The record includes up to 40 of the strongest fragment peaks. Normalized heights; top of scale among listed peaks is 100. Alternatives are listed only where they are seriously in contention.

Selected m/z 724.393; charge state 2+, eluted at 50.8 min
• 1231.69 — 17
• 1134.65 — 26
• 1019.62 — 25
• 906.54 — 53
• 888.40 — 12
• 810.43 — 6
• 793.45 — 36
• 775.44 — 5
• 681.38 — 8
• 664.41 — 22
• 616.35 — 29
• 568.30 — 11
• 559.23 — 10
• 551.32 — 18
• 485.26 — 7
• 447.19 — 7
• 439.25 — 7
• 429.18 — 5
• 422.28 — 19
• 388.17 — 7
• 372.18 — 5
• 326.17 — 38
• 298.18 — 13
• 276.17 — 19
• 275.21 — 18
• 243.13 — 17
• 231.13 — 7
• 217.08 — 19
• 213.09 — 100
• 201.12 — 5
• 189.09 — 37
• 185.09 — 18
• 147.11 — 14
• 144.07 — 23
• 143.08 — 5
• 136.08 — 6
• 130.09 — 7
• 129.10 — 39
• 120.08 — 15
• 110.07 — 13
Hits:
1. N[+0.9840]TPDILEIEFKK - very strong
PTMs: deamidation on N1
Matched intensity: 84%
Bond coverage: 10 of 11
From protein: Argininosuccinate synthase (ASS1, P00966)
Residues: 218-229
Observed mass: 1446.771 Da
Labelled peaks:
  147.11 y1
  275.21 y2
  422.28 y3
  551.32 y4
  664.41 y5
  793.45 y6
  906.54 y7
  1019.62 y8
  1134.65 y9
  1231.69 y10
  616.35 y10 2+
  217.08 b2
  129.10 y1-H2O
  130.09 y1-NH3
  775.44 y6-H2O
  189.09 a2
  185.09 int(PD-CO)
  213.09 int(PD)
  243.13 int(LE)
  276.17 int(FK)
  326.17 int(PDI)
  372.18 int(EIE)
  439.25 int(PDIL)
  485.26 int(LEIE)
  568.30 int(PDILE)
  681.38 int(PDILEI)
  120.08 imm. F

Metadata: The sample was obtained from Homo sapiens. The sample: clinical group: histologically normal; time: adult; material: liver; extract: basic reversed-phase peptide fractionation; method: basic reversed-phase fractionation, LTQ Orbitrap Velos; fraction: 05. Peptide fragmentation: HCD.